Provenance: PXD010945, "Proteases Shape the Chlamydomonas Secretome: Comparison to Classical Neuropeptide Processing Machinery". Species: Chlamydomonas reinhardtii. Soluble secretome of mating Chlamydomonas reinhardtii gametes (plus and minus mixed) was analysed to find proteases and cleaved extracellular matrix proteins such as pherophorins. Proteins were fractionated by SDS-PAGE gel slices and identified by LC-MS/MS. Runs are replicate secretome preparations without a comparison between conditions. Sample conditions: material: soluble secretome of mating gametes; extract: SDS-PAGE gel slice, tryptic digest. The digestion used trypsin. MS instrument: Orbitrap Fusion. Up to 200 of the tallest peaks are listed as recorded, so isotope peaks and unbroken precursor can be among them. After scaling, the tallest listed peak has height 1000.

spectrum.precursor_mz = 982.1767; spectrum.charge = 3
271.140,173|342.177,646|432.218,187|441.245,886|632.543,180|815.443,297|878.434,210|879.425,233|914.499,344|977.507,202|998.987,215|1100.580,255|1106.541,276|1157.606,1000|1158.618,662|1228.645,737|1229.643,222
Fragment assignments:
mz,ion
271.140,b4
342.177,b5
432.218,y4
441.245,b6
815.443,y8
914.499,y9
1100.580,y10
1157.606,y11
1158.618,y11+i
1228.645,y12
1229.643,y12+i
Top hit: AGAAAVPEPGAGQAAVVEAVAGWVQAAIAADR 90%
Mods: none; Chemical formula: C129H206N38O41; Calculated monoisotopic mass: 2943.5203 Da; Precursor mass error: -4.1 ppm; Matched intensity: 80%; From protein: Probable bifunctional methylthioribulose-1-phosphate dehydratase/enolase-phosphatase E1 (CHLRE_01g016528v5, A0A2K3E5R9); Species: Chlamydomonas reinhardtii; Residues the ladder does not order: A1-A4, P7-V20, Q25-I28, A29-R32